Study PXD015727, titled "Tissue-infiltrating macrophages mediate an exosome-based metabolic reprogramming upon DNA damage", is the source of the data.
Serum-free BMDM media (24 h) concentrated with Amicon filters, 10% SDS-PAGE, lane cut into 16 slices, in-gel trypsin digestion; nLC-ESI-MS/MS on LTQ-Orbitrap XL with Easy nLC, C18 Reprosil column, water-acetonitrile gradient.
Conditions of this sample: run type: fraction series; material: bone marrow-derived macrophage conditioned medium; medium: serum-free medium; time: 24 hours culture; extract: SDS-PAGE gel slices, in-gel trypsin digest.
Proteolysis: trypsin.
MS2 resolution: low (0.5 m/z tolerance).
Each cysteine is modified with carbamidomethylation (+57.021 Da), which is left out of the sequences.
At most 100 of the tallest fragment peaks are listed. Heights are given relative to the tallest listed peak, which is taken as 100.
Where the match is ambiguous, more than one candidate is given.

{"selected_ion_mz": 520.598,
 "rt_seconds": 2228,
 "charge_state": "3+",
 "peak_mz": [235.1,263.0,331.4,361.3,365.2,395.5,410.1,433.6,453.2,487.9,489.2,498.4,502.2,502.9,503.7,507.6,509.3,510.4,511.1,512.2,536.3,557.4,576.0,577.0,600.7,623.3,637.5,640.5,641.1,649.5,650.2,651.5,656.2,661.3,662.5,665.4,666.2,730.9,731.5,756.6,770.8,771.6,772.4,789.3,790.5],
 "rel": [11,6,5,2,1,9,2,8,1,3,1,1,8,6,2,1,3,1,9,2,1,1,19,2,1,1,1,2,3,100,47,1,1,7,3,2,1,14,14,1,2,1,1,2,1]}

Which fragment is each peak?
* 661.3 = y4+
* 331.4 = y4++
* 789.3 = y5+
* 395.5 = y5++
* 502.2 = y7++
* 576.0 = y8++
* 649.5 = y9++
* 730.9 = y10++
* 263.0 = b2+
* 640.5 = y9-H2O++
* 235.1 = a2+

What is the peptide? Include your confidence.
VYFFVDKHYWR
Match confidence: 0.99

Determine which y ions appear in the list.
y4, y5, y7, y8, y9 and y10.

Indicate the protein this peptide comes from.
Macrophage metalloelastase (Mmp12, P34960), residues 396 to 406.